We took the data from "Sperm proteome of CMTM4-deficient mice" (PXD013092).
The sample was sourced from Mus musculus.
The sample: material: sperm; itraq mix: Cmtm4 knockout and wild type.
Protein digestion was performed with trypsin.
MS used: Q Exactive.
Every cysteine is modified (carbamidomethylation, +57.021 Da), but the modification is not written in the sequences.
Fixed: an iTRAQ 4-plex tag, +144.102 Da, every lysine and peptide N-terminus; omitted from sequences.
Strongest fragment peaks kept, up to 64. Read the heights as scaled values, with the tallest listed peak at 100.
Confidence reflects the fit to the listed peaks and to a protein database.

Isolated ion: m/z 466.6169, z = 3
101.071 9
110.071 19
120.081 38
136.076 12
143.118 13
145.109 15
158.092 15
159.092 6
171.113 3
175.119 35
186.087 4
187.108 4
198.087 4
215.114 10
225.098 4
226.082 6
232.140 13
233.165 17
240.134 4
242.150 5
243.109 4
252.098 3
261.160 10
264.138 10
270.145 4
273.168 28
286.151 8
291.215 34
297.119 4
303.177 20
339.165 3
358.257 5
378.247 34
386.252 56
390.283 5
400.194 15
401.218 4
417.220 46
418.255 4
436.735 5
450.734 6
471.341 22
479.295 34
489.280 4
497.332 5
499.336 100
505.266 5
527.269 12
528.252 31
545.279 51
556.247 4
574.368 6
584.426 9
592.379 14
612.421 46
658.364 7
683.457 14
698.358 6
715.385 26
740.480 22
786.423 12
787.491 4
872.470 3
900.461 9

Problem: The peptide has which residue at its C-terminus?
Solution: R, that is, arginine.

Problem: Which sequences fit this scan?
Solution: QLLLAGLQNAGR
Estimated probability: 0.99

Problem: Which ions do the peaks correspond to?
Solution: {"101.071": "imm. Q", "143.118": "internal GL-28", "145.109": "tag ion", "158.092": "y1-17", "171.113": "internal GL", "175.119": "y1", "186.087": "internal NA", "215.114": "y2-17", "232.140": "y2", "242.150": "internal LQ", "243.109": "internal QN", "273.168": "b1", "286.151": "y3-17", "303.177": "y3", "358.257": "a2", "386.252": "b2", "400.194": "y4-17", "417.220": "y4", "471.341": "a3", "499.336": "b3", "528.252": "y5-17", "545.279": "y5", "584.426": "a4", "612.421": "b4", "658.364": "y6", "683.457": "b5", "698.358": "y7-17", "715.385": "y7", "740.480": "b6", "786.423": "y8"}

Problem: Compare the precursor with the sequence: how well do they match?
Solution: Expected m/z 466.6164; deviation +1.2 ppm.